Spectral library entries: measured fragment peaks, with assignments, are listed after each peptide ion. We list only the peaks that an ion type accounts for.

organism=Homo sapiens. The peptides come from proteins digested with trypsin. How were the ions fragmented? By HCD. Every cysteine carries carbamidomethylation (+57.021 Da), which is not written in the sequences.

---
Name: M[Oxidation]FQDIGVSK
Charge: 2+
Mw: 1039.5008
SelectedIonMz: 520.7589
mzs: [72.082, 84.045, 84.082, 86.097, 88.040, 101.072, 104.054, 120.081, 129.103, 130.087, 147.113, 216.135, 234.146, 267.117, 333.216, 390.236, 488.761, 503.324, 618.350]
intensities: [32, 25, 39, 100, 11, 21, 26, 25, 74, 20, 39, 13, 28, 29, 12, 14, 15, 9, 10]
label: ["imm. V", "imm. Q-NH3", "imm. K-NH3", "imm. L/I", "imm. D", "imm. Q", "imm. M", "imm. F", "y1-H2O", "y1-NH3", "y1", "y2-H2O", "y2", "a2", "y3", "y4", "p-CH4SO 2+", "y5", "y6"]
Assignment confidence: 99%

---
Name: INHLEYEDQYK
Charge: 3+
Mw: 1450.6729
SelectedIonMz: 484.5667
mzs: [101.072, 102.056, 110.072, 129.103, 130.087, 136.076, 147.113, 310.176, 365.194, 421.209, 494.236, 553.260, 607.322, 664.295, 682.306, 845.361]
intensities: [11, 28, 83, 38, 19, 100, 28, 22, 46, 21, 16, 30, 21, 15, 23, 14]
label: ["imm. Q", "imm. E", "imm. H", "y1-H2O", "y1-NH3", "imm. Y", "y1", "y2", "b3", "y3-NH3", "internal NHLE", "y4", "b5", "y5-H2O", "y5", "y6"]
Assignment confidence: 98%

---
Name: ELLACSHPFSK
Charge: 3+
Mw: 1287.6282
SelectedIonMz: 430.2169
mzs: [102.056, 110.072, 120.081, 129.103, 130.087, 147.113, 215.140, 234.146, 467.218, 478.267, 615.325, 702.356, 862.393]
intensities: [24, 49, 47, 100, 51, 98, 55, 38, 63, 92, 19, 36, 20]
label: ["a1", "imm. H", "imm. F", "y1-H2O", "y1-NH3", "y1", "a2", "y2", "y8 2+", "y4", "y5", "y6", "y7"]
Assignment confidence: 99%

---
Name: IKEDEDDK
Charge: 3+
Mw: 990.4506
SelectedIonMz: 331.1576
mzs: [84.045, 84.082, 86.097, 102.056, 129.103, 130.087, 147.113, 262.141, 371.230, 439.690, 750.274]
intensities: [47, 82, 90, 18, 72, 47, 100, 22, 26, 9, 7]
label: ["imm. E-H2O", "imm. K-NH3", "imm. L/I", "imm. E", "y1-H2O", "y1-NH3", "y1", "y2", "b3", "y7 2+", "y6"]
Assignment confidence: 99%

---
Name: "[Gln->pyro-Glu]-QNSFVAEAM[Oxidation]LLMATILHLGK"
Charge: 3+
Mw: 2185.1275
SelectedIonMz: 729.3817
mzs: [201.087, 204.135, 219.080, 226.082, 251.151, 272.126, 295.104, 300.156, 313.114, 317.220, 330.114, 332.164, 348.123, 419.159, 432.188, 442.176, 454.279, 460.183, 567.363, 781.493, 852.526, 983.570, 1096.651, 1209.732]
intensities: [16, 21, 16, 23, 17, 19, 23, 15, 66, 21, 20, 20, 19, 17, 58, 48, 29, 61, 17, 48, 51, 100, 67, 34]
label: ["internal AE", "y2", "internal AM[Oxidation]", "b2", "internal LH", "internal AEA", "b3-H2O", "internal VAE", "b3", "y3", "internal EAM[Oxidation]-H2O", "internal AM[Oxidation]L", "internal EAM[Oxidation]", "internal AEAM[Oxidation]", "a4", "b4-H2O", "y4", "b4", "y5", "y7", "y8", "y9", "y10", "y11"]
Assignment confidence: 99%